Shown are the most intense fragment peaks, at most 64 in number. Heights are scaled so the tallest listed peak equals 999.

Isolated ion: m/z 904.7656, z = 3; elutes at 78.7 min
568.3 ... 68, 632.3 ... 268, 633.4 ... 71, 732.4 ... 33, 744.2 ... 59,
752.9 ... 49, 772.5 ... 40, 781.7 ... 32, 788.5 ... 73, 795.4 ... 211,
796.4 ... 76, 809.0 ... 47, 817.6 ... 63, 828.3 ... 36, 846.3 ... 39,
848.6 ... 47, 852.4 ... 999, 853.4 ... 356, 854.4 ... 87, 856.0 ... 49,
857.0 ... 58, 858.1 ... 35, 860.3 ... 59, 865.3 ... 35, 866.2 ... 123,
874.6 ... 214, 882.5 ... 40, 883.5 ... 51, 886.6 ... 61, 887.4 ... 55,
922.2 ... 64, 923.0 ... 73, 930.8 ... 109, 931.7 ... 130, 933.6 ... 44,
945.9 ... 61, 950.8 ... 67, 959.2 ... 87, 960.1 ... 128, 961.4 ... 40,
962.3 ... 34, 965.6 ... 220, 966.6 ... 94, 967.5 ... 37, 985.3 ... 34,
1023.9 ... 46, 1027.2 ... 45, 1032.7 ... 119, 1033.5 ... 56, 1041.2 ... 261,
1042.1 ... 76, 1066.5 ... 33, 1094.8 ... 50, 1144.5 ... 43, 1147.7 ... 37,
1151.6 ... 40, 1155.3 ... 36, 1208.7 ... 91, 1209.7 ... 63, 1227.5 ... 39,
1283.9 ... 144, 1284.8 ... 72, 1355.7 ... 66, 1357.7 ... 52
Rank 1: GDNKEGWDNIDIFGWLGYPM[+15.9949]QLK (confidence 90%)
Modifications: oxidation on M20
Elemental formula: C124H178N30O37S
Explained intensity: 56%
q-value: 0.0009
Precursor neutral mass: 2711.275 Da
Peak identities:
632.3  y5
633.4  y5 isotope
752.9  b13 2+
795.4  y6
796.4  y6 isotope
852.4  y7
853.4  y7 isotope
874.6  b15 2+
930.8  b16 2+
965.6  y8
966.6  y8 isotope
1041.2  b18 2+
1151.6  y9
1208.7  y10
1209.7  y10 isotope
1283.9  b22 2+
1355.7  y11
1357.7  b12

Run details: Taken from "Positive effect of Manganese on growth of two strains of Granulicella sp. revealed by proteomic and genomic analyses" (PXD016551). Derived from Granulicella sp. The sample: strain: WH15; genome: CP042596; material: cells (cytosolic protein extract); time: day 4 of growth; medium: PSYL5 medium. The protease used was trypsin. Instrument: LTQ Orbitrap Velos (fragmentation by CID). Fragment masses are of low resolution, good to about 0.5 m/z.